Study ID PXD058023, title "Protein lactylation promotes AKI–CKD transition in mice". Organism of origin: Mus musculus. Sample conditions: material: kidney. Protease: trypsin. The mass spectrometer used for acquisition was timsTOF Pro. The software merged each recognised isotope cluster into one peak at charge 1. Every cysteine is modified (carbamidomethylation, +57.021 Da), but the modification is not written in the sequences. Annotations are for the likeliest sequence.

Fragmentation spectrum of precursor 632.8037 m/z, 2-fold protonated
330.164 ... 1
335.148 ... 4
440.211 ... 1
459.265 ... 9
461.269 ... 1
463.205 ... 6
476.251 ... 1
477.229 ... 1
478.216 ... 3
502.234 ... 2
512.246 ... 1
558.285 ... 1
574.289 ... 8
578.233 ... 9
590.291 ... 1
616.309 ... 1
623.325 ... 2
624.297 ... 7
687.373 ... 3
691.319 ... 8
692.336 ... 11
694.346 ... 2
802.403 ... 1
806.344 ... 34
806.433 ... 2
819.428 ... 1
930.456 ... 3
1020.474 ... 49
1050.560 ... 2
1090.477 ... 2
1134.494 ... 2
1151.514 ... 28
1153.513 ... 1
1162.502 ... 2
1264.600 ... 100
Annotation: 335.148 (y_2), 463.205 (y_3), 578.233 (y_4), 691.319 (y_5), 806.344 (y_6), 1020.474 (y_7), 1151.514 (y_8), 459.265 (b_3), 574.289 (b_4), 687.373 (b_5), 802.403 (b_6), 930.456 (b_7), 1090.477 (b_8), 1134.494 (y_8-NH3), 1264.600 (parent), 330.164 (internal K[hydroxyisobutyryl]D)
First choice: IMK[hydroxyisobutyryl]DLDQCR
Conf.: good
Modifications: hydroxyisobutyrylation on K3 | Molecular formula: C51H89N15O18S2 | Error: -1.8 ppm | Matched intensity: 85% | Bond coverage: 8 of 8 | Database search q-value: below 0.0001 | Protein's organism: Mus musculus | Stretches of unproven order: none